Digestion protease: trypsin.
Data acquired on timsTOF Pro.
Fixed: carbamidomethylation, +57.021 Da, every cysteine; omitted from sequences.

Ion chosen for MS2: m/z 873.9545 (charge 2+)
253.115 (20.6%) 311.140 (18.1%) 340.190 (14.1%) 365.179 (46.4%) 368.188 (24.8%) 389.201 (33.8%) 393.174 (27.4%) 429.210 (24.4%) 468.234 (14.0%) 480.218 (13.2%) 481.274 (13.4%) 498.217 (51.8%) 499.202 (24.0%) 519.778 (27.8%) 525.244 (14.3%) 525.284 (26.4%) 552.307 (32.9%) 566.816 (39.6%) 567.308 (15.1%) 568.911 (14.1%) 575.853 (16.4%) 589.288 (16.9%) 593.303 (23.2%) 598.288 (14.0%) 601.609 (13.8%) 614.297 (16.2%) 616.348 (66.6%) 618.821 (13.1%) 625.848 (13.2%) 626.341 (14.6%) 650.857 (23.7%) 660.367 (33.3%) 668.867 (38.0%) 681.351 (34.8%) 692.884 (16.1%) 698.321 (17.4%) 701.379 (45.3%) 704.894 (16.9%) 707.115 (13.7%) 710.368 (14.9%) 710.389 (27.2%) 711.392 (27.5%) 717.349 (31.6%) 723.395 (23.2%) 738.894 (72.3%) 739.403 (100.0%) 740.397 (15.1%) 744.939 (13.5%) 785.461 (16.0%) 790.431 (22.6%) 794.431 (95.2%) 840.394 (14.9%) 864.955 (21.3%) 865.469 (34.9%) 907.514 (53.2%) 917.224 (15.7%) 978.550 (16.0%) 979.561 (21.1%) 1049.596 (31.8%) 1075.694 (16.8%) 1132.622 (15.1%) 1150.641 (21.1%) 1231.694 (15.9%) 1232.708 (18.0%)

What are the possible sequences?
LAGPAAAELLAATVSTGFS
Confidence in the match: 99%
Not ruled out: -

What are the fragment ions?
253.115: y(2) | 389.201: internal TVST | 393.174: y(4)-H2O | 481.274: b(6) | 498.217: y(5) | 552.307: b(7) | 681.351: b(8) | 698.321: y(7) | 794.431: b(9) | 840.394: y(9) | 864.955: p-H2O^2 | 907.514: b(10) | 978.550: b(11) | 1049.596: b(12) | 1132.622: b(13)-H2O | 1150.641: b(13) | 1231.694: b(14)-H2O

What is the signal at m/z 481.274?
The signal at m/z 481.274 corresponds to b(6), namely the first 6 residues (LAGPAA), charge 1+.

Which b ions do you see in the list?
b6, b7, b8, b9, b10, b11, b12 and b13.

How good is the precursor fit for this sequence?
m/z (calc) = 873.9673; error = -14.6 ppm.